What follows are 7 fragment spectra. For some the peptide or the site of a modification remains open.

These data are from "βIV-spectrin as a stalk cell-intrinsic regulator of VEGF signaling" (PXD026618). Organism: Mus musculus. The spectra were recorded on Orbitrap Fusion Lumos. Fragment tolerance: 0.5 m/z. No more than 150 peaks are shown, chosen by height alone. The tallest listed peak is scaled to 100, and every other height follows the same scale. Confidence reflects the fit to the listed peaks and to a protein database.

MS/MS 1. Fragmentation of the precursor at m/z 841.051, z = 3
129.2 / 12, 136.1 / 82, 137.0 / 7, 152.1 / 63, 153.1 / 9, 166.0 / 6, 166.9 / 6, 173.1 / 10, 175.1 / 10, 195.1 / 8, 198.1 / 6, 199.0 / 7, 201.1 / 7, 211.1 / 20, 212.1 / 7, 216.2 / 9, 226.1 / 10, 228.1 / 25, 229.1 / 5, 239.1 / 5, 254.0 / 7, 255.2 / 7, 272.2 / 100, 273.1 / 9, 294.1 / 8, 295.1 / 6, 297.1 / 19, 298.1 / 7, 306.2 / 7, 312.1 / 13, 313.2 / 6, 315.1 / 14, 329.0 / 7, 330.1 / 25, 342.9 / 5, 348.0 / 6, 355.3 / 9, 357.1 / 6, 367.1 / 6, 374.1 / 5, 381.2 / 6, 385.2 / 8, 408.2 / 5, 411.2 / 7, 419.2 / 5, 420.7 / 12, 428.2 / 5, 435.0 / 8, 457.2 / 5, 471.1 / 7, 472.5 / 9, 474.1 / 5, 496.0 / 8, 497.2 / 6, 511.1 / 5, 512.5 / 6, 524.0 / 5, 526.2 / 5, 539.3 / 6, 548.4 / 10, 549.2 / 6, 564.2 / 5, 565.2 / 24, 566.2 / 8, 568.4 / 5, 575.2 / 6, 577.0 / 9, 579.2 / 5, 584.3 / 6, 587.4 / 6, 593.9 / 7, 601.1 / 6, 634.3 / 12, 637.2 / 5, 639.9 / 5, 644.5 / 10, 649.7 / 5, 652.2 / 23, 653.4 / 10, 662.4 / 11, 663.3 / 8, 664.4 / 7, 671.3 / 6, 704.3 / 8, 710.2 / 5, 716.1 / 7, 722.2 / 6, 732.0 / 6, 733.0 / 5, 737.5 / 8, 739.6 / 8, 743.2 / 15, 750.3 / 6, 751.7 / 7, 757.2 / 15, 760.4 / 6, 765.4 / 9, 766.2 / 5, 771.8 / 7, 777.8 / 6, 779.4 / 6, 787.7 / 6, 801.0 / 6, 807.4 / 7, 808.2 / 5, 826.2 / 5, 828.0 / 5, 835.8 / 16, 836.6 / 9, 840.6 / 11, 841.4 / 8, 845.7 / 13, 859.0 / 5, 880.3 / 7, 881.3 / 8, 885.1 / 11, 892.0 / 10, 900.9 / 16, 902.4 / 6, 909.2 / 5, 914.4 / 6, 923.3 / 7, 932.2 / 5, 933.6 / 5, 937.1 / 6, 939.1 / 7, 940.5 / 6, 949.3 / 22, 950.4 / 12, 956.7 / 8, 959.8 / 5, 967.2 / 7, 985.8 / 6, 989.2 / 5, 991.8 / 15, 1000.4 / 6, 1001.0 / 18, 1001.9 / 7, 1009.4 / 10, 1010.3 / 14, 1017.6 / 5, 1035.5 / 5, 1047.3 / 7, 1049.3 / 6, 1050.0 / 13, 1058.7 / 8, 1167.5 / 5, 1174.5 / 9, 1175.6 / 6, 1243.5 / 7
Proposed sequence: VQSLEGEKLS[Phospho]PKS[Phospho]DISPLT[Phospho]PR
Assignment confidence: low, 60%
Other candidates: VQSLEGEKLSPKS[Phospho]DIS[Phospho]PLT[Phospho]PR - very low, 20%; VQSLEGEKLS[Phospho]PKSDIS[Phospho]PLT[Phospho]PR - very low, 10%
The doubt is over which residue is modified.
Assignments (first sequence): 175.1 -> y1+, 211.1 -> b2-NH3+, 228.1 -> b2+, 272.2 -> y2+, 297.1 -> b3-H2O+, 315.1 -> b3+, 355.3 -> y3-H3PO4+, 428.2 -> b4+, 565.2 -> y5-H3PO4+, 639.9 -> b12-H3PO4++, 652.2 -> y6-H3PO4+, 653.4 -> y6-H3PO4+ isotope, 743.2 -> b7+, 750.3 -> y6+, 765.4 -> y7-H3PO4+ or y19+++

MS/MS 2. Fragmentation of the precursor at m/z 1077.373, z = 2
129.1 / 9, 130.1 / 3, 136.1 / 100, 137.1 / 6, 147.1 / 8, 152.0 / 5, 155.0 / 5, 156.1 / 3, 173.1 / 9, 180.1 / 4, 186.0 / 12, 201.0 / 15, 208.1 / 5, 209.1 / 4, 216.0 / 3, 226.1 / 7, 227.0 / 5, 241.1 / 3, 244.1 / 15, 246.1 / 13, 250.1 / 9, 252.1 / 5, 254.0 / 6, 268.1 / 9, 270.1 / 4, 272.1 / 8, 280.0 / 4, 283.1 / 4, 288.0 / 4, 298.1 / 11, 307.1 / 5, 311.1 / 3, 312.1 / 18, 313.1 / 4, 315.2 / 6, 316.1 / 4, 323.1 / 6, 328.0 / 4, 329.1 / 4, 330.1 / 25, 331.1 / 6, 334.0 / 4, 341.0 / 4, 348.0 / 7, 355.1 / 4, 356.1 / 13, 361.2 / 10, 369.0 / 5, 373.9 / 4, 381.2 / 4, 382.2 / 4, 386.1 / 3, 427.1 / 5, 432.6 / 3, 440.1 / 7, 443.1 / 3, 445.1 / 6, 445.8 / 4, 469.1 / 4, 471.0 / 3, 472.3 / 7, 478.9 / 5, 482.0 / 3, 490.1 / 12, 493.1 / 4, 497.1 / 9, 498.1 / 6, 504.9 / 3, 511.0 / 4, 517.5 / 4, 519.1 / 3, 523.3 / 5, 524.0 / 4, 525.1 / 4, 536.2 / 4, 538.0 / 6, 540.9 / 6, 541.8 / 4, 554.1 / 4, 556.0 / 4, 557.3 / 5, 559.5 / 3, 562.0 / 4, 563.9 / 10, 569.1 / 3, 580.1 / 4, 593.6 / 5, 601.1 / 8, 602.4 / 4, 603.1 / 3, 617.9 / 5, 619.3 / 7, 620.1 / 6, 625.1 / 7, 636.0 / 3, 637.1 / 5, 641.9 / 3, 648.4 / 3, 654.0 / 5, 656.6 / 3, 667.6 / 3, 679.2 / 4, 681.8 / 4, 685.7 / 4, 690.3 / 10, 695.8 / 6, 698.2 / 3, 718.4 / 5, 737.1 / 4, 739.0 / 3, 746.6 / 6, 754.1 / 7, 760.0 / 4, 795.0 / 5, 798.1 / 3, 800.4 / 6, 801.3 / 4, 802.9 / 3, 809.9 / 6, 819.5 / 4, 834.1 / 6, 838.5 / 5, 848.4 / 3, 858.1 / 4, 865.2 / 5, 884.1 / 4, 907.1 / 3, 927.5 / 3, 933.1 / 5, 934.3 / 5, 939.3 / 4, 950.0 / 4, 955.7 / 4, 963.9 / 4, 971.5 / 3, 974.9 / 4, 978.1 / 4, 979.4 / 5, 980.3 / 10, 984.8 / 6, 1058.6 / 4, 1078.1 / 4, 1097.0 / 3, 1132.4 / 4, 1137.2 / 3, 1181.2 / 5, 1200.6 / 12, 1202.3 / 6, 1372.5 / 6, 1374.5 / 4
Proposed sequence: EAANEAGDS[Phospho]S[Phospho]QDEAEEDVK
Assignment confidence: high, 99%
Assignments: 129.1 -> y1-H2O+, 147.1 -> y1+, 173.1 -> a2+, 201.0 -> b2+, 244.1 -> a3+, 246.1 -> y2+, 254.0 -> b3-H2O+, 272.1 -> b3+, 361.2 -> y3+, 369.0 -> b4-NH3+, 386.1 -> b4+, 490.1 -> y4+, 497.1 -> b5-H2O+, 569.1 -> b6-NH3+, 619.3 -> y5+, 625.1 -> b7-H2O+, 690.3 -> y6+, 1202.3 -> b11-H2O+

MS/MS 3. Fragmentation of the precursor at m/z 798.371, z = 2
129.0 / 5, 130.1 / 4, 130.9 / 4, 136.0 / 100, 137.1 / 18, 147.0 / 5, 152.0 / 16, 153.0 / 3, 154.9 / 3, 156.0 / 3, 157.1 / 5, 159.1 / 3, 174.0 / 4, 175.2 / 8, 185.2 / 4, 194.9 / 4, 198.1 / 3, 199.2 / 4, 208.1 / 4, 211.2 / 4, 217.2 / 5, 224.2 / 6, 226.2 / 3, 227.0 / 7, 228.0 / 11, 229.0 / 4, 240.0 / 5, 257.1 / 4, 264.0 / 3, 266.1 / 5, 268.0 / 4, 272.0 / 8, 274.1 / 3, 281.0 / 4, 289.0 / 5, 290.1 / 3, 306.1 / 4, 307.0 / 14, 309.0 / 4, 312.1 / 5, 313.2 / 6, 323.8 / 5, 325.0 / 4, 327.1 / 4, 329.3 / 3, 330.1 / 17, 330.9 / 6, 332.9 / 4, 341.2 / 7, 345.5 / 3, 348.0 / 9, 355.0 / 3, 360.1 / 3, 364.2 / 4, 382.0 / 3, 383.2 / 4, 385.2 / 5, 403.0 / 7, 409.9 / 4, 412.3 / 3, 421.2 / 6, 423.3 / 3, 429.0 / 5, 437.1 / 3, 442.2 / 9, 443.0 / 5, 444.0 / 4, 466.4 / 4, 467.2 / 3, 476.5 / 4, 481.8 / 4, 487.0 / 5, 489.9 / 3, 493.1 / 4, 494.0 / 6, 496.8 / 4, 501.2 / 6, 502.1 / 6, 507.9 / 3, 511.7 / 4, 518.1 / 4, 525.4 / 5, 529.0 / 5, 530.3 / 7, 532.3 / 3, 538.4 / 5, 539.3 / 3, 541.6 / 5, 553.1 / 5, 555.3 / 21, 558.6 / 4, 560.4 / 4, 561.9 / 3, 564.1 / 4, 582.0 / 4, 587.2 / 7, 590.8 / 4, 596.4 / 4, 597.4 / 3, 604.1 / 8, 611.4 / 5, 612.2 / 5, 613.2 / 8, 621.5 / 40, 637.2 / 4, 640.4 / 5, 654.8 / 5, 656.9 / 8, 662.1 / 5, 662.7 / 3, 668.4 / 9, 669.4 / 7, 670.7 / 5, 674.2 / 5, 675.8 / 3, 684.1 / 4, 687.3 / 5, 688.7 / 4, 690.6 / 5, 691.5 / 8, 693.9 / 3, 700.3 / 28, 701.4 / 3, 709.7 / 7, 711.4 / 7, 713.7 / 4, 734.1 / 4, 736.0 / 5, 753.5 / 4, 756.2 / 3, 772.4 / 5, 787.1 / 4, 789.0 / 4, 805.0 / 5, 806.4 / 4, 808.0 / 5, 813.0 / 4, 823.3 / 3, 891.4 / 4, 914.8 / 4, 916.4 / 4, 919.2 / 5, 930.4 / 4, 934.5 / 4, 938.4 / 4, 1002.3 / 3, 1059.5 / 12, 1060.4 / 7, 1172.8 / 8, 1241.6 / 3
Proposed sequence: S[Phospho]ASLGS[Phospho]QHLLGLPR
Assignment confidence: medium, 65%
Other candidates: SAS[Phospho]LGS[Phospho]QHLLGLPR - very low, 30%
The doubt is over which residue is modified.
Assignments (first sequence): 175.2 -> y1+, 228.0 -> b3-H3PO4+, 272.0 -> y2+, 341.2 -> b4-H3PO4+, 385.2 -> y3+, 421.2 -> b4-H2O+, 442.2 -> y4+, 555.3 -> y5+, 668.4 -> y6+, 1059.5 -> y10-H3PO4+, 1060.4 -> y10-H3PO4+ isotope, 1172.8 -> y11-H3PO4+

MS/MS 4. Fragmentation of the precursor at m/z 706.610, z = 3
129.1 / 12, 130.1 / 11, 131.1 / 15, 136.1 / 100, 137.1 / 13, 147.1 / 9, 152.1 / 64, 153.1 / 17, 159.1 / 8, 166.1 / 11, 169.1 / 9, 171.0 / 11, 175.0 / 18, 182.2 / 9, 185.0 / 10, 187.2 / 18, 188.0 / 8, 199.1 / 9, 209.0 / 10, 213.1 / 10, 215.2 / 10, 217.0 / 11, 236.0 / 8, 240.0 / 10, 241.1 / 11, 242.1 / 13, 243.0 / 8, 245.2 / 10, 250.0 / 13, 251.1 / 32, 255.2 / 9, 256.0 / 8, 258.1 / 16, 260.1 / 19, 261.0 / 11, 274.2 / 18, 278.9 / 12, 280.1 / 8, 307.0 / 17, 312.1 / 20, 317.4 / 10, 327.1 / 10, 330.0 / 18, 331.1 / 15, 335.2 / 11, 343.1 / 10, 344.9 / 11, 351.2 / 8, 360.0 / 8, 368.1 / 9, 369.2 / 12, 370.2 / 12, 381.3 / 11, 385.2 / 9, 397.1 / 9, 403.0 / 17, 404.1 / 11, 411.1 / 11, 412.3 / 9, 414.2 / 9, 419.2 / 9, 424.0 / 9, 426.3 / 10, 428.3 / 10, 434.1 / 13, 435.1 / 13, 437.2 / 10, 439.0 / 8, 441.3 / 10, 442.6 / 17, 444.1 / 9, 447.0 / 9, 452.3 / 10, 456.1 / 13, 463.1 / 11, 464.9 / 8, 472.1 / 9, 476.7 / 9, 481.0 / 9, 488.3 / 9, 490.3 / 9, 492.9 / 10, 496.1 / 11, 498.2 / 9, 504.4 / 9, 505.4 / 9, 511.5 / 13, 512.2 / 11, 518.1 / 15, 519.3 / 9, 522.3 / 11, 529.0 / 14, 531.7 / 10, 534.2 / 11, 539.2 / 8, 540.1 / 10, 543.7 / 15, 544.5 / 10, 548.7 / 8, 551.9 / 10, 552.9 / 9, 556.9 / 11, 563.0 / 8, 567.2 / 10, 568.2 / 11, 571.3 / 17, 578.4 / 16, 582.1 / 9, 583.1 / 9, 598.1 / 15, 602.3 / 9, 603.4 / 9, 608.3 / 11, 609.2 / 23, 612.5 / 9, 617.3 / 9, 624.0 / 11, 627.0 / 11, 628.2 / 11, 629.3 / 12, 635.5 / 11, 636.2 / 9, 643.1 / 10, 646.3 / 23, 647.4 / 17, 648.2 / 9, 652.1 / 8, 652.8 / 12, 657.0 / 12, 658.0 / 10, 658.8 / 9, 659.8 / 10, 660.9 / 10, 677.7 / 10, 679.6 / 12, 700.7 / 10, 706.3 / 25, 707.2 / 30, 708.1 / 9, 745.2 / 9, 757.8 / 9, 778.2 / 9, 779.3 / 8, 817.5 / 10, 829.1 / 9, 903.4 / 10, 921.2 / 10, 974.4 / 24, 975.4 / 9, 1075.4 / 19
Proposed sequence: no confident match

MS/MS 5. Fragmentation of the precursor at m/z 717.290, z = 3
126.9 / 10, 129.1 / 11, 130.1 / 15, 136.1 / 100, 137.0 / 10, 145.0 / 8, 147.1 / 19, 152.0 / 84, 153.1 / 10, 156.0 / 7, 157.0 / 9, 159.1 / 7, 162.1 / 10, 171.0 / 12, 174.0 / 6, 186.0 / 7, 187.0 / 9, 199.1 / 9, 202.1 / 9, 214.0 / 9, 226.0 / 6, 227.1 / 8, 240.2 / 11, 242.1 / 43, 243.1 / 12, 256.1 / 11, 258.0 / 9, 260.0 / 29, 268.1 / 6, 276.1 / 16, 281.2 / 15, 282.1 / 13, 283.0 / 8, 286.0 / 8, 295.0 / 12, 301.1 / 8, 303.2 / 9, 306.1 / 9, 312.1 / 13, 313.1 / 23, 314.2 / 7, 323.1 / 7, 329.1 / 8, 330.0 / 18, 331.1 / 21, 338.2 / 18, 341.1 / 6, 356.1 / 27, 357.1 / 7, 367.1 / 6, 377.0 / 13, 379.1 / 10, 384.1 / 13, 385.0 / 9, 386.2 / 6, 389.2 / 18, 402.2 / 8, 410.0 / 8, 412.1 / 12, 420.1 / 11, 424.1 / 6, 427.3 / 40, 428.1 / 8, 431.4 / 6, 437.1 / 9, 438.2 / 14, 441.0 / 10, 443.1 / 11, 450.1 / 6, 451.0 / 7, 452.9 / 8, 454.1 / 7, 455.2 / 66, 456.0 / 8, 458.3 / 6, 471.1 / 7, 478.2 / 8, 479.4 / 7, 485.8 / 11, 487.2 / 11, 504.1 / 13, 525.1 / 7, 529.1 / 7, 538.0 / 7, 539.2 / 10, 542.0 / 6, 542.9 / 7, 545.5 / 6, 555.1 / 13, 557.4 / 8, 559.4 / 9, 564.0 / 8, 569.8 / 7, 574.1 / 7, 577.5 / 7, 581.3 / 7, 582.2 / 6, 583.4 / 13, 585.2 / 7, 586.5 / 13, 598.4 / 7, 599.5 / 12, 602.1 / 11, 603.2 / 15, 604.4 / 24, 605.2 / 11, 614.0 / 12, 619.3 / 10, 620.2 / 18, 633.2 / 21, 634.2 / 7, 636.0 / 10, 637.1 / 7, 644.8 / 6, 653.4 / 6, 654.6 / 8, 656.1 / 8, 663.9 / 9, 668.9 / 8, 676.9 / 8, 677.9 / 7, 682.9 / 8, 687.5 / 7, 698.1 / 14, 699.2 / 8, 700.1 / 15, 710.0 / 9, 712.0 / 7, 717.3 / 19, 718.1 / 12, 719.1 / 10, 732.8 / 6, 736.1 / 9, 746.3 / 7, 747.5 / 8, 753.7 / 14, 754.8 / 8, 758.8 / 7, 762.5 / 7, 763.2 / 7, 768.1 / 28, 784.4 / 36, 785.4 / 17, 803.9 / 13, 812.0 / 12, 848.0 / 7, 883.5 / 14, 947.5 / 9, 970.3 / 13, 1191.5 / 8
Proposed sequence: GSDAVS[Phospho]ETSS[Phospho]VSHIEDLEK
Assignment confidence: very low, 25%
Other candidates: GSDAVS[Phospho]ETS[Phospho]SVSHIEDLEK - very low, 20%; GSDAVS[Phospho]ET[Phospho]SSVSHIEDLEK - very low, 20%; GSDAVSETS[Phospho]S[Phospho]VSHIEDLEK - very low, 15%
The doubt is over which residue is modified.
Assignments (first sequence): 129.1 -> y1-H2O+, 130.1 -> y1-NH3+, 145.0 -> b2+, 147.1 -> y1+, 242.1 -> b3-H2O+, 260.0 -> b3+, 276.1 -> y2+, 303.2 -> a4+, 313.1 -> b4-H2O+, 331.1 -> b4+, 389.2 -> y3+, 402.2 -> a5+, 487.2 -> y4-NH3+, 569.8 -> y10-H3PO4++, 585.2 -> b12-H3PO4++, 746.3 -> y6+, 812.0 -> y14-H3PO4++, 883.5 -> y7+

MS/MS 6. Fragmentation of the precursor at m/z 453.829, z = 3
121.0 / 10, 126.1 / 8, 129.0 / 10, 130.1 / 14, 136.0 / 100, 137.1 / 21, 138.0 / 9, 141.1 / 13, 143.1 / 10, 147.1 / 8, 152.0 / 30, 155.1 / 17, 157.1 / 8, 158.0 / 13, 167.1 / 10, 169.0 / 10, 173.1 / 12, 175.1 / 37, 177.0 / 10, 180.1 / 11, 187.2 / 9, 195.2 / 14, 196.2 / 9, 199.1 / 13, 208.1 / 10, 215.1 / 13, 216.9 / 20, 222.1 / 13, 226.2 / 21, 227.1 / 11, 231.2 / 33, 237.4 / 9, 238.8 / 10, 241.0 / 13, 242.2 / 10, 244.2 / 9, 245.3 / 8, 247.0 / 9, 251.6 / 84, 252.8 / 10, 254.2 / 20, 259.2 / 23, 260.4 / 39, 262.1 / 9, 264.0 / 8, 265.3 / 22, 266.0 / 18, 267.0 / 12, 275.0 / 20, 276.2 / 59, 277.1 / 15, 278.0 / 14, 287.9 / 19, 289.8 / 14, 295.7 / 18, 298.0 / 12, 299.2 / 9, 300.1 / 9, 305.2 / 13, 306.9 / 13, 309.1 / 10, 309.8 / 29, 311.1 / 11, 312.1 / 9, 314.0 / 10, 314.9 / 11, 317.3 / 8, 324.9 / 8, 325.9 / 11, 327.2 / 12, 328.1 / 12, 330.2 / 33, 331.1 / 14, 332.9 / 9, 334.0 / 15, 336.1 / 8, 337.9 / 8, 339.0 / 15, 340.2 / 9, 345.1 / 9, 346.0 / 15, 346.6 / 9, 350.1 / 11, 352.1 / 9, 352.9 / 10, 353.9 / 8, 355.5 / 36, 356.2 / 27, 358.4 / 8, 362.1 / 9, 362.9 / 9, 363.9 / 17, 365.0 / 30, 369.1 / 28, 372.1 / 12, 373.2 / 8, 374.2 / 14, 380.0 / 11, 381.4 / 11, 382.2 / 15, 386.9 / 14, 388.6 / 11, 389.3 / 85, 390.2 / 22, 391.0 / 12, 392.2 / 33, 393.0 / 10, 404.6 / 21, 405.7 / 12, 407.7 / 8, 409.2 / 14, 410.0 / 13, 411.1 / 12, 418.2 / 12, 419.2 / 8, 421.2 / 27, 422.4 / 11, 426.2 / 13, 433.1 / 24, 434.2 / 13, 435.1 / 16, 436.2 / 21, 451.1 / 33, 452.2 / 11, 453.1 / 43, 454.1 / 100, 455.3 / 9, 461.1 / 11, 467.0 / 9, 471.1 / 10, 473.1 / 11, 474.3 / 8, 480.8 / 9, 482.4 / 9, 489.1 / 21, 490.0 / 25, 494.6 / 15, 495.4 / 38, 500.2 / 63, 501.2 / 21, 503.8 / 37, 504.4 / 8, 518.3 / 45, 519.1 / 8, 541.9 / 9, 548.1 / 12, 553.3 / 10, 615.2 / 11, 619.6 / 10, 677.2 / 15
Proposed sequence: S[Phospho]SRS[Phospho]S[Phospho]PELTR
Assignment confidence: low, 55%
Other candidates: SS[Phospho]RS[Phospho]S[Phospho]PELTR - very low, 35%; S[Phospho]S[Phospho]RSS[Phospho]PELTR - very low, 10%
The doubt is over which residue is modified.
Assignments (first sequence): 175.1 -> y1+, 276.2 -> y2+, 389.3 -> y3+, 390.2 -> y3+ isotope, 518.3 -> y4+, 519.1 -> y4+ isotope

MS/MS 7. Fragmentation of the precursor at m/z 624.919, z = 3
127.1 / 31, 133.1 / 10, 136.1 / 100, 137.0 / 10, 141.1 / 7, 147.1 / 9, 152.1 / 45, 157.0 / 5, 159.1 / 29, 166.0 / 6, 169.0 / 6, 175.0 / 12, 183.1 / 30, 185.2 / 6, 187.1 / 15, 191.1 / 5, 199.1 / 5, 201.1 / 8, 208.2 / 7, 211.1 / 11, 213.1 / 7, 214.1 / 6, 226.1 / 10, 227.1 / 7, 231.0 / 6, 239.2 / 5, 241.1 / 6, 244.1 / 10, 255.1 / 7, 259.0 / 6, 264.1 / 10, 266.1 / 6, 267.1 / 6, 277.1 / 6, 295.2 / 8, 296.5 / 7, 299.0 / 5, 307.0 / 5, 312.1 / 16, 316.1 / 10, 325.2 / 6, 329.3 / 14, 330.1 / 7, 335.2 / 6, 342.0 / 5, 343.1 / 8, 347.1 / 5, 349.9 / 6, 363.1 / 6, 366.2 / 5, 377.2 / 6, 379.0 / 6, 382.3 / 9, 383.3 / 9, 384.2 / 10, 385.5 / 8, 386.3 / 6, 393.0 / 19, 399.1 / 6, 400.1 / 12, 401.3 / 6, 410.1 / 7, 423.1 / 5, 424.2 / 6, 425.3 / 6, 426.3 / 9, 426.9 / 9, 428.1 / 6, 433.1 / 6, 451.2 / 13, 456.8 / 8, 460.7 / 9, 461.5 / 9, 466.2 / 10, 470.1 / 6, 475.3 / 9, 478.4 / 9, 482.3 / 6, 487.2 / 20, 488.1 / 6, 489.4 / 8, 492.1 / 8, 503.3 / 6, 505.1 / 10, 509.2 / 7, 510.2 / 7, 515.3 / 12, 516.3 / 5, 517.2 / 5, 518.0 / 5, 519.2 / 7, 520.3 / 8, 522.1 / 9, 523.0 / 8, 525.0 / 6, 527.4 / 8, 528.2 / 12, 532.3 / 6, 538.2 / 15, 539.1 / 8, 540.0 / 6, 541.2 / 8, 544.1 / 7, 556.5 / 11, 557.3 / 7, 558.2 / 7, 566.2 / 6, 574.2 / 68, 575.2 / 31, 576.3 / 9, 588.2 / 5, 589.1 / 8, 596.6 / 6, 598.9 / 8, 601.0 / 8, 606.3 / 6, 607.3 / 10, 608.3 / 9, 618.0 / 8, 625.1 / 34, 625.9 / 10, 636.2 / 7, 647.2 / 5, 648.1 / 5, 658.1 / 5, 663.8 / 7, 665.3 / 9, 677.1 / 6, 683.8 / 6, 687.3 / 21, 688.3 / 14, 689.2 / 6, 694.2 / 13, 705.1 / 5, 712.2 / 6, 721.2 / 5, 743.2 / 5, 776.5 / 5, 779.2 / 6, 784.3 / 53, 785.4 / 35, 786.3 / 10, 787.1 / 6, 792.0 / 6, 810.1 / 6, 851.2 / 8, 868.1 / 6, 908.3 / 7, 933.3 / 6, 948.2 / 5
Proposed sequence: SSS[Phospho]VGSS[Phospho]SSYPISSAGPR
Assignment confidence: very low, 10%
Other candidates: SSS[Phospho]VGSSS[Phospho]SYPISSAGPR - very low, 10%; SS[Phospho]SVGSS[Phospho]SSYPISSAGPR - very low, 10%; SSS[Phospho]VGS[Phospho]SSSYPISSAGPR - very low, 5%
The doubt is over which residue is modified.
Assignments (first sequence): 136.1 -> immonium Y, 175.0 -> y1+ or b2+, 312.1 -> y3-NH3+, 342.0 -> b3+, 343.1 -> b4-H3PO4+, 400.1 -> y4+ or b5-H3PO4+, 487.2 -> y5+ or b6-H3PO4+, 574.2 -> y6+, 575.2 -> y6+ isotope, 687.3 -> y7+, 784.3 -> y8+, 785.4 -> y8+ isotope